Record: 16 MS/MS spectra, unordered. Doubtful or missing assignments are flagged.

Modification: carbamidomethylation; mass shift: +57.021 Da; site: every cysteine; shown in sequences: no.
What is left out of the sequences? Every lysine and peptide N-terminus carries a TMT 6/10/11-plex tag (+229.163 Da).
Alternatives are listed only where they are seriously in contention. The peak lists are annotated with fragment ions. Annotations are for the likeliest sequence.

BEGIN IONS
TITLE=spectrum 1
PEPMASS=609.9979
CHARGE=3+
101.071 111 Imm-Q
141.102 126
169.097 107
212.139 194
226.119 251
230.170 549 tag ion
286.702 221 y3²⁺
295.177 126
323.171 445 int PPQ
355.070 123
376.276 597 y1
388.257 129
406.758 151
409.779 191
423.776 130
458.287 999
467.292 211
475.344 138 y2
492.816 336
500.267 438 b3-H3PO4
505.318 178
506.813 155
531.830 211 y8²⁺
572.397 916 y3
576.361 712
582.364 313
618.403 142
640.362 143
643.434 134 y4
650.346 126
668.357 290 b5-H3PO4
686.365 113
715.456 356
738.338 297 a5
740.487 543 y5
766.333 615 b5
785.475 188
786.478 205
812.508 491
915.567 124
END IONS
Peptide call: NSS(ph)PAPPQPAPVK - 0.75 / NS(ph)SPAPPQPAPVK - 0.20
The site of the modification is ambiguous.

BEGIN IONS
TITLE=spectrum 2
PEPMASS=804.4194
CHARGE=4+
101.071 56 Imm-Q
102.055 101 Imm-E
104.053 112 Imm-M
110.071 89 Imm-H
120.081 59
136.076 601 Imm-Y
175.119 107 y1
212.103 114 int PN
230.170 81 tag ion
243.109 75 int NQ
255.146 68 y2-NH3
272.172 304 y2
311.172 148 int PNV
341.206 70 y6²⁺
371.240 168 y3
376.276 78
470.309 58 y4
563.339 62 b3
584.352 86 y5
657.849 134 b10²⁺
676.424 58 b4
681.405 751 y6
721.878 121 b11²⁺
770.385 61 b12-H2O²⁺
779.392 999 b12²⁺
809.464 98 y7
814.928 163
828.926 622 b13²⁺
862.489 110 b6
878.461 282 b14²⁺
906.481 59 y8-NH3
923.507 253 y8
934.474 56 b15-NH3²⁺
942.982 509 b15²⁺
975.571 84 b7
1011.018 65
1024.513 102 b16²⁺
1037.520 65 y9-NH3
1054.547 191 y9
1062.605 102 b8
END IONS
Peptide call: AVYLGELSHDQDVVEYIMNQPNVVPR - 0.99
Theoretical neutral mass: 3213.6331 Da
Matched intensity: 95%
Order not shown by the fragments: A1-Y3, G5-E6, H9-D10

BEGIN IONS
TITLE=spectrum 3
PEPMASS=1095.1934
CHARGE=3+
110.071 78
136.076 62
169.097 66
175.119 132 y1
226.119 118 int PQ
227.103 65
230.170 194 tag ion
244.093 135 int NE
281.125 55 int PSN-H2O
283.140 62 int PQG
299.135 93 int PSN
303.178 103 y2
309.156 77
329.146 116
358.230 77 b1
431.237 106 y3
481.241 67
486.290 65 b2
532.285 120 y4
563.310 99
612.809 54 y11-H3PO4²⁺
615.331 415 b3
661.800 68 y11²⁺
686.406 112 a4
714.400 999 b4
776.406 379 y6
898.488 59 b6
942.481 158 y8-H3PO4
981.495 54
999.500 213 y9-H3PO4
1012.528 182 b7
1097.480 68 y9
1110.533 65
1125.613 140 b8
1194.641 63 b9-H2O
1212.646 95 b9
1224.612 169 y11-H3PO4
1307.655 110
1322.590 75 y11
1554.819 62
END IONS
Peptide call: QQEVPSNLSVNELLT(ph)PQGPS(ph)PFTQQR - 0.98
Theoretical neutral mass: 3282.5526 Da
Matched intensity: 83%
Order not shown by the fragments: P5-S6, V10-T15, P16-Q17, G18-S20, P21-F22

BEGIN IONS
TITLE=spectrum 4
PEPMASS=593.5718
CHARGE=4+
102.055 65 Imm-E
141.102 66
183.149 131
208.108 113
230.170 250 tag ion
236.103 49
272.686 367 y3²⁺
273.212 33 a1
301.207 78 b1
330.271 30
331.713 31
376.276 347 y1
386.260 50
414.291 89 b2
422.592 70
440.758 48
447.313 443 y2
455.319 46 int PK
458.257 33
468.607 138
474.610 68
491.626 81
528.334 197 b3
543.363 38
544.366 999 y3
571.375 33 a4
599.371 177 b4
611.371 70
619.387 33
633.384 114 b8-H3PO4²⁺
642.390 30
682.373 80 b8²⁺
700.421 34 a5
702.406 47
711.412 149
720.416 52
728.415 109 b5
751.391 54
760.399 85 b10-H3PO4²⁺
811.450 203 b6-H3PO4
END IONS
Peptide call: ALNAET(ph)PKSS(ph)PLPAK - 0.80 / ALNAET(ph)PKS(ph)SPLPAK - 0.15
The site of the modification is ambiguous.

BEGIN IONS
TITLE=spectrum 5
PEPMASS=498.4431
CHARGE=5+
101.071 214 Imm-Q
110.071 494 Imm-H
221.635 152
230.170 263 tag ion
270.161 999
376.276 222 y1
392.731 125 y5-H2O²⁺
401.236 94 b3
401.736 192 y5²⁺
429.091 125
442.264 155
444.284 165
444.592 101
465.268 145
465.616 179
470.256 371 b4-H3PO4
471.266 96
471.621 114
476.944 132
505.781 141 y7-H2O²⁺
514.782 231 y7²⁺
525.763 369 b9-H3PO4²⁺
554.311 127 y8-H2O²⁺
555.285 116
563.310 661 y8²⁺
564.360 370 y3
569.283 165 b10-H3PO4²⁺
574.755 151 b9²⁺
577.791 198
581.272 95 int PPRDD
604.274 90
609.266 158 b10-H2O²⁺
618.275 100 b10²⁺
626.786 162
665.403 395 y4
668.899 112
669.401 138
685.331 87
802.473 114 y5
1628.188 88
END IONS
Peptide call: GGGS(ph)PPRDDSQPPEHTSTK - 0.99
Theoretical neutral mass: 2487.1797 Da
Matched intensity: 60%
Order not shown by the fragments: G1-G3, S4-D9, P13-E14, S17-T18

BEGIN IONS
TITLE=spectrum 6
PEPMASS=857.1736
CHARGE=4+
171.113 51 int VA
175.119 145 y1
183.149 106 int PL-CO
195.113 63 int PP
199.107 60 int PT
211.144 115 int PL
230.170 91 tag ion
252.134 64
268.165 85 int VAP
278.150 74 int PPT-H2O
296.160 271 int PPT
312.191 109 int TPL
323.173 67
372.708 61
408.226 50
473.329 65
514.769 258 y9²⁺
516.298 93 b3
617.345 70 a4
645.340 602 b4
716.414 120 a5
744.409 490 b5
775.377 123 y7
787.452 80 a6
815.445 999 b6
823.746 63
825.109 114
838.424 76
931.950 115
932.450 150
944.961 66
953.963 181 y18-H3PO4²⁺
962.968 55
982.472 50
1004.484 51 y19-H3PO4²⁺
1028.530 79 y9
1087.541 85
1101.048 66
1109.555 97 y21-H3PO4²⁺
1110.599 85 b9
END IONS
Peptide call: GTQEVAPPTPLTPTSHTANTS(ph)PRPVSGMER - 0.60 / GTQEVAPPTPLTPTS(ph)HTANTSPRPVSGMER - 0.10 / GTQEVAPPTPLT(ph)PTSHTANTSPRPVSGMER - 0.10
The site of the modification is ambiguous.

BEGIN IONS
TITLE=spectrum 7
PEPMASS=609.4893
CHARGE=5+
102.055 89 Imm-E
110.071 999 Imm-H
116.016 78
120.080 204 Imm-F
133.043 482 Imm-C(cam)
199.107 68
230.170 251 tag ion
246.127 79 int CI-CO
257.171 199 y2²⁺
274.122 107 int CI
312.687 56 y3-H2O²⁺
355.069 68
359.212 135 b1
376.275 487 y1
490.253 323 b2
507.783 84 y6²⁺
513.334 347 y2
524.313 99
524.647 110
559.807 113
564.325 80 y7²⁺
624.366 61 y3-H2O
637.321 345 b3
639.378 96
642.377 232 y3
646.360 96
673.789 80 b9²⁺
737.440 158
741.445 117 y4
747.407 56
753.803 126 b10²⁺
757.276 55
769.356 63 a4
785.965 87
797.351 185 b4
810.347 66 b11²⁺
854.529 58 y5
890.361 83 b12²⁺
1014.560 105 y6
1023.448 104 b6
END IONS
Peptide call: EMFCPEHGECICHICLVEHK - 0.99
Theoretical neutral mass: 3042.4048 Da
Matched intensity: 84%
Order not shown by the fragments: P5-E6, H7-E9

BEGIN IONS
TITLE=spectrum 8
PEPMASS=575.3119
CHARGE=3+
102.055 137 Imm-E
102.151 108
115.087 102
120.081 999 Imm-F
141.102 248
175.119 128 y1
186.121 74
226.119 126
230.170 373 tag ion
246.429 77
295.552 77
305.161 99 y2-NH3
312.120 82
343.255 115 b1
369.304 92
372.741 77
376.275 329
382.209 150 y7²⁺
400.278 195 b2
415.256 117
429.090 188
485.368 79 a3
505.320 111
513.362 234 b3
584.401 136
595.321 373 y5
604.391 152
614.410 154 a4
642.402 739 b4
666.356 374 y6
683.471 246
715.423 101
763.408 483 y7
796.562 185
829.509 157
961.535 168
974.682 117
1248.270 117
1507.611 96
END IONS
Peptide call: LGLEFGDPASSVFR - 0.99
Theoretical neutral mass: 1722.9144 Da
Matched intensity: 59%
Order not shown by the fragments: F5-D7, S10-F13

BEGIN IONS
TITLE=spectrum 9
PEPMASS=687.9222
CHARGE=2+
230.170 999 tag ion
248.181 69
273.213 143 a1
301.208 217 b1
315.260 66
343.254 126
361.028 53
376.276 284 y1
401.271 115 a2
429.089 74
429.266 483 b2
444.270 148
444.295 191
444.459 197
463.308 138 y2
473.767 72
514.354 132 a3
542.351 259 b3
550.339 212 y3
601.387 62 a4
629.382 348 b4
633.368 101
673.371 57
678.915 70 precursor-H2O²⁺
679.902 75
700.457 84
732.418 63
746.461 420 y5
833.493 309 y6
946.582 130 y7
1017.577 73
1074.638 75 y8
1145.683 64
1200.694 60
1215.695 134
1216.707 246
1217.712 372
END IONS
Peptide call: AQLSPVSSK - 0.99
Theoretical neutral mass: 1373.8284 Da
Matched intensity: 65%
Order not shown by the fragments: P5-V6

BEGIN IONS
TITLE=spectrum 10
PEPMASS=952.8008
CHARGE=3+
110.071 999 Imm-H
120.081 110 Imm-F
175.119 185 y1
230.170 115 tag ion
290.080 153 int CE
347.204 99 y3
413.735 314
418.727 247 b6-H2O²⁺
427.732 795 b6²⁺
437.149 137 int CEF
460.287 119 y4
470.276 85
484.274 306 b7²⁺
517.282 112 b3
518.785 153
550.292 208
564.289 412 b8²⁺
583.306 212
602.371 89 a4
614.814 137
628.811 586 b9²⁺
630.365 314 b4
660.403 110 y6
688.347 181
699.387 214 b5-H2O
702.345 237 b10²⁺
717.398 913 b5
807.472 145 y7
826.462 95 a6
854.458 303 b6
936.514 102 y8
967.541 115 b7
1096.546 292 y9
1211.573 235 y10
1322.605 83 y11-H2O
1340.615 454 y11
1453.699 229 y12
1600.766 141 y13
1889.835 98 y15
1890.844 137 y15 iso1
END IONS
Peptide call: ETGLSHLCEFIEDCEFTVLATR - 0.99
Theoretical neutral mass: 2855.3673 Da
Matched intensity: 87%
Order not shown by the fragments: E1-G3, T17-V18, A20-T21

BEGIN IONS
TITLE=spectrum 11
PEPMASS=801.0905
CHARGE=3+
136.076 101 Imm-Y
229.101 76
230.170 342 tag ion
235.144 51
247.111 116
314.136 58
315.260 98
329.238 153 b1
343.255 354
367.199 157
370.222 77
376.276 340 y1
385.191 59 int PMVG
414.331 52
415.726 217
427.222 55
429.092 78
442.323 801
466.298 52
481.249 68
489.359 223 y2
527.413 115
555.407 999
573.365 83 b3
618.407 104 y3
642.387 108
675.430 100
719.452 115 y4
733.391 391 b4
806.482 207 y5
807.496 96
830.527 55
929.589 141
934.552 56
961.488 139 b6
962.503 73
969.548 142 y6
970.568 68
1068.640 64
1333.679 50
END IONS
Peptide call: VPFCPMVGSEVYSTEIK - 0.99
Theoretical neutral mass: 2400.2475 Da
Matched intensity: 36%
Order not shown by the fragments: P2-F3, P5-M6, V7-V11

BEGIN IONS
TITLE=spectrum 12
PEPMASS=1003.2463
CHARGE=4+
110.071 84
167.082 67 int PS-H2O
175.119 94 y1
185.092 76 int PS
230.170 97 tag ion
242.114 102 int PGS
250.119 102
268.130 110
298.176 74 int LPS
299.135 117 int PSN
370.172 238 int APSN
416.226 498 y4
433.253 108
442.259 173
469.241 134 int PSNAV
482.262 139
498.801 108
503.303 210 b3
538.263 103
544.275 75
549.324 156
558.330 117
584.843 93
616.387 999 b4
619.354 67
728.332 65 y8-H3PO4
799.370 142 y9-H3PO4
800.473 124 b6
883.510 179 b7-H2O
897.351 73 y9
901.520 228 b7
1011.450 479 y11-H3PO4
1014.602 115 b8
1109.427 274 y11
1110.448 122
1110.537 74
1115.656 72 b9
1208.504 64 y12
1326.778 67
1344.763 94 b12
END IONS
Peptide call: SSVLPSTLTASAPSNAVSVVSSVDSTQVPDAGGES(ph)PGSR - 0.90
Theoretical neutral mass: 4008.9368 Da
Matched intensity: 73%
Order not shown by the fragments: S1-V3, P5-S6, A10-A12, P13-Q27, P29-D30, A31-S35, P36-S38

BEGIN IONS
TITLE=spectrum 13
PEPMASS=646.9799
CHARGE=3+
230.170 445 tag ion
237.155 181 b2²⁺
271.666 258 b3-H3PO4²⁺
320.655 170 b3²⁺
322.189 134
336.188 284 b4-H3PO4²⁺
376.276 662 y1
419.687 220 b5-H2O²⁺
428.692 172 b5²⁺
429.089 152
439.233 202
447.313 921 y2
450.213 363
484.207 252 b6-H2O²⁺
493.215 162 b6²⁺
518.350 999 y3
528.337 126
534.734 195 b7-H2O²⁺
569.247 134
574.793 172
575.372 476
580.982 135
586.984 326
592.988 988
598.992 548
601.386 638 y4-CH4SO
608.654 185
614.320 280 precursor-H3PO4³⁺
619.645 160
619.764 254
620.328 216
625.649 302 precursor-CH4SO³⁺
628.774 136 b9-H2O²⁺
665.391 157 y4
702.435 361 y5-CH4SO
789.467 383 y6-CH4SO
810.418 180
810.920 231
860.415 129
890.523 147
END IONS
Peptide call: SRS(ph)ESETSTM(ox)AAK - 0.85 / S(ph)RSESETSTM(ox)AAK - 0.10
The site of the modification is ambiguous.
Theoretical neutral mass: 1937.9171 Da
Matched intensity: 58%
Order not shown by the fragments: S1-R2, E4-S5, T7-T9

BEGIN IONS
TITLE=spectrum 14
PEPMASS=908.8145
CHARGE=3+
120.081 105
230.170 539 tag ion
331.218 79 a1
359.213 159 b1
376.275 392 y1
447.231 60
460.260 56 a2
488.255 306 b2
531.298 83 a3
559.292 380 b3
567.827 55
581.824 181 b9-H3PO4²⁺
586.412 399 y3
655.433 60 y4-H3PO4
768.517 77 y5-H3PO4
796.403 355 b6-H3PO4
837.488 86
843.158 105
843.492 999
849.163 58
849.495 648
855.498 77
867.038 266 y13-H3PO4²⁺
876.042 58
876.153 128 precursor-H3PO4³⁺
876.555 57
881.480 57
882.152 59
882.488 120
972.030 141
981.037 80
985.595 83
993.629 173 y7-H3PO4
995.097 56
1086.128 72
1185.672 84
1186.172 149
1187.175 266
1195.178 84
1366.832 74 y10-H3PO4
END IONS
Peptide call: EEAPAS(ph)PLRPLYPQIS(ph)PLK - 0.99
Theoretical neutral mass: 2723.4106 Da
Matched intensity: 51%
Order not shown by the fragments: P4-S16, P17-L18

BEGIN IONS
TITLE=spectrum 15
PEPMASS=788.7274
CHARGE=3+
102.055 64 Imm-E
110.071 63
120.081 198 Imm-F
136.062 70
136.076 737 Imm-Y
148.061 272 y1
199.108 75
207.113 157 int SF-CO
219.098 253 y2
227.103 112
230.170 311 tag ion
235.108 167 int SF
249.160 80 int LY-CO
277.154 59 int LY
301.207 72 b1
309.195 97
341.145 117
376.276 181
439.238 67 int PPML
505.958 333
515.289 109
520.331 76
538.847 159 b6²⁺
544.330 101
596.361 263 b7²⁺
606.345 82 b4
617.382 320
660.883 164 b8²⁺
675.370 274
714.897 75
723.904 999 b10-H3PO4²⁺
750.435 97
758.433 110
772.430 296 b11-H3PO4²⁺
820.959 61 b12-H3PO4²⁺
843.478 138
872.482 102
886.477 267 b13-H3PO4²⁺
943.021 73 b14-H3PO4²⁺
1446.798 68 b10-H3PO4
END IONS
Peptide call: AASFLKDEGS(ph)PPMLYAE - 0.99
Theoretical neutral mass: 2363.1526 Da
Matched intensity: 67%
Order not shown by the fragments: A2-F4, L5-K6, G9-Y15

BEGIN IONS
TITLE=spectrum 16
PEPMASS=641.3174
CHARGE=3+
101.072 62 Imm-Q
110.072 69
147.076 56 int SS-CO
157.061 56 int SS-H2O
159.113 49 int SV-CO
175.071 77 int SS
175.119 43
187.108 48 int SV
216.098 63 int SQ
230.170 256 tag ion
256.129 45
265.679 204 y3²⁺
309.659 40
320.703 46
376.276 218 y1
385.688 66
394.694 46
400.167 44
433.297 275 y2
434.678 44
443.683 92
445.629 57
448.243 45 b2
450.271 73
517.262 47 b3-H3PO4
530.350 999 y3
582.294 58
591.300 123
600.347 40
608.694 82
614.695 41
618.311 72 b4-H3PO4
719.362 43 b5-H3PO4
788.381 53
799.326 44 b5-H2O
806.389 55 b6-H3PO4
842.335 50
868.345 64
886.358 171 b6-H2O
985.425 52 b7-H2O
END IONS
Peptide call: AM(ox)S(ph)TTSVSSSQPGK - 0.90 / AM(ox)ST(ph)TSVSSSQPGK - 0.05
The site of the modification is ambiguous.
Theoretical neutral mass: 1920.9270 Da
Matched intensity: 71%
Order not shown by the fragments: A1-M2, S3-Q11

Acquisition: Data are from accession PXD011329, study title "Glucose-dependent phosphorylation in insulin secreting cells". organism=Rattus norvegicus. For digestion, trypsin was used. The instrument in this experiment was LTQ Orbitrap Elite.